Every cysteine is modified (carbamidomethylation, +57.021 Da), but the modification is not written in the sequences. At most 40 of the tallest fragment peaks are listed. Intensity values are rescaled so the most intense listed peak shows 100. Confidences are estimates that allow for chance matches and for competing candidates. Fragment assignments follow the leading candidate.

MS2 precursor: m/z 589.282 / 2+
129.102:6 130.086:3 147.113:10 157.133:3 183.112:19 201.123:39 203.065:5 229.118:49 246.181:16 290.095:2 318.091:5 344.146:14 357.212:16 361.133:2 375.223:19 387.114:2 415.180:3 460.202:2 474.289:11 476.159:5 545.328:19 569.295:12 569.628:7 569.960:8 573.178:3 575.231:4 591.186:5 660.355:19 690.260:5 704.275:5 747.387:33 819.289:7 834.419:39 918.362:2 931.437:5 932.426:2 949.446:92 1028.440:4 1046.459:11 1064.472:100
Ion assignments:
ion	m/z
y1-H2O	129.102
y1-NH3	130.086
y1	147.113
a2	201.123
internal DS	203.065
b2	229.118
y2	246.181
internal DSS	290.095
internal DDS	318.091
b3	344.146
y3-H2O	357.212
internal SSDA	361.133
y3	375.223
internal DAVE	415.180
y4	474.289
y5	545.328
y6	660.355
b7	704.275
y7	747.387
y8	834.419
y9-H2O	931.437
y9-NH3	932.426
y9	949.446
y10-H2O	1046.459
y10	1064.472
Best hit: IDDSSDAVEVK
Estimated confidence: 99%
Modified residues: none; Taxon: Homo sapiens

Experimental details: The sample comes from Homo sapiens. Precursor fragmentation: HCD.